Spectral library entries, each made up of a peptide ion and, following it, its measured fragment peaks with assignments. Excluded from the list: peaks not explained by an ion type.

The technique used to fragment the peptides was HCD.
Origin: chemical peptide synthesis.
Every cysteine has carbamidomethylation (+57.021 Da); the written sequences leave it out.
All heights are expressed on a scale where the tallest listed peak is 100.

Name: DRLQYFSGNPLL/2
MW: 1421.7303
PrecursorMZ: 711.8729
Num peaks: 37
120.081 6 imm(F)
132.101 2 y1
136.075 3 imm(Y)
183.149 14 internal-PL-CO
211.144 16 internal-PL
245.185 3 y2
259.105 4 internal-SGN
272.134 2 b2
342.239 41 y3
356.153 1 internal-SGNP
406.171 2 internal-FSGN
455.723 2 b7++
456.284 1 y4
475.230 2 b8-H2O++
513.277 9 b4
532.251 3 b9-H2O++
532.745 7 b9-NH3++
541.255 28 b9++
580.778 4 b10-H2O++
581.261 10 b10-NH3++
589.783 33 b10++
600.334 2 y6
637.815 5 b11-NH3++
646.325 8 b11++
646.824 8 b11++ isotope
676.342 9 b5
702.865 5 parent-H2O++
703.368 10 parent-NH3++
747.400 3 y7
823.411 15 b6
892.440 2 b7-H2O
910.438 9 b7
967.460 7 b8
1053.509 3 a9
1064.479 6 b9-NH3
1081.506 100 b9
1291.638 2 b11
Conf.: 0.99

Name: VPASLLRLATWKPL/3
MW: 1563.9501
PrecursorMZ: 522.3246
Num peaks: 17
132.101 1 y1
159.091 5 imm(W)
169.134 11 a2
197.128 9 b2
211.143 1 y2-H2O
229.155 77 y2
256.127 3 internal-PAS
268.165 2 b3
357.248 4 y3
416.230 3 internal-TWK
489.301 100 y13+++
549.347 4 y9++
605.883 4 y10++
644.384 3 y5
649.404 28 y11++
684.923 37 y12++
733.449 18 y13++
Conf.: 0.99

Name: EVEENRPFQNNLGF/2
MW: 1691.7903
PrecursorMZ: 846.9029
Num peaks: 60
102.054 12 a1
120.080 16 imm(F)
166.086 20 y1
200.138 15 internal-NL-CO
201.123 51 a2
211.108 24 b2-H2O
223.107 40 y2
228.133 15 internal-NL
229.092 25 internal-NN
229.118 34 b2
241.080 11 internal-EE-H2O
259.093 20 internal-EE
336.193 26 y3
340.148 12 b3-H2O
342.175 19 internal-NNL
357.150 9 internal-QNN
358.157 13 b3
373.185 8 internal-PFQ
556.259 9 b9-H2O++
556.745 12 b9-NH3++
564.274 15 y5
565.258 30 b9++
613.287 17 b10-H2O++
613.773 8 b10-NH3++
622.292 25 b10++
670.301 45 b11-H2O++
670.797 50 b11-NH3++
679.310 100 b11++
692.340 11 y6
714.355 11 internal-PFQNNL
724.336 8 y12-NH3++
726.848 60 b12-H2O++
727.341 69 b12-NH3++
735.852 98 b12++
739.337 40 b6-H2O
755.352 20 b13-H2O++
755.850 22 b13-NH3++
756.347 23 b13-NH3++ isotope
757.349 96 b6
764.367 18 b13++
837.895 24 parent-H2O++
838.396 71 parent-NH3++
854.394 8 b7
919.431 11 y8-NH3
936.459 27 y8
983.447 20 b8-H2O
1001.473 49 b8
1111.518 23 b9-H2O
1112.508 14 b9-NH3
1129.522 69 b9
1206.601 14 y10
1225.549 8 b10-H2O
1226.551 11 b10-NH3
1243.568 37 b10
1335.634 19 y11
1339.598 23 b11-H2O
1340.575 21 b11-NH3
1357.620 45 b11
1464.702 22 y12
1470.698 8 b12
Conf.: 0.99

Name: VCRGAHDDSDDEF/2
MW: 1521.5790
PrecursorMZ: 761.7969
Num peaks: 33
120.080 2 imm(F)
166.085 1 y1
245.075 5 internal-DE
260.105 3 b2
277.119 8 y2-H2O
295.129 3 y2
360.102 2 internal-DDE
398.682 3 b7++
416.208 3 b3
433.117 3 internal-DDSD
456.191 8 b8++
499.711 4 b9++
544.266 11 b5
548.219 2 b10-H2O++
557.224 24 b10++
605.727 7 b11-H2O++
612.216 3 y5
614.736 77 b11++
670.250 9 b12-H2O++
679.257 100 b12++
681.319 14 b6
712.259 5 y12++
727.254 2 y6
752.784 32 parent-H2O++
796.354 11 b7
842.277 3 y7
911.377 14 b8
979.337 4 y8
998.410 3 b9
1113.432 4 b10
1228.475 7 b11
1263.505 3 y11
1357.509 4 b12
Conf.: 0.99

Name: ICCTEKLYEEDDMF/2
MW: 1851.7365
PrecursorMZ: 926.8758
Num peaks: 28
104.051 30 imm(M)
120.079 12 imm(F)
133.042 9 imm(C(cam))
136.074 7 imm(Y)
166.084 20 y1
231.058 6 internal-DD
246.124 13 a2
259.089 7 internal-EE
274.122 75 b2
297.127 37 y2
321.065 7 internal-CC
342.089 19 internal-EDD-H2O
360.104 24 internal-EDD
434.145 12 b3
599.267 6 b9++
663.777 17 b10++
664.240 15 b5
769.796 6 b12-H2O++
770.298 10 b12-NH3++
778.817 100 b12++
792.325 22 b6
887.396 12 b7-H2O
905.420 43 b7
1068.484 50 b8
1197.531 25 b9
1419.592 8 y11
1420.588 9 y11 isotope
1556.617 45 b12
Conf.: 0.99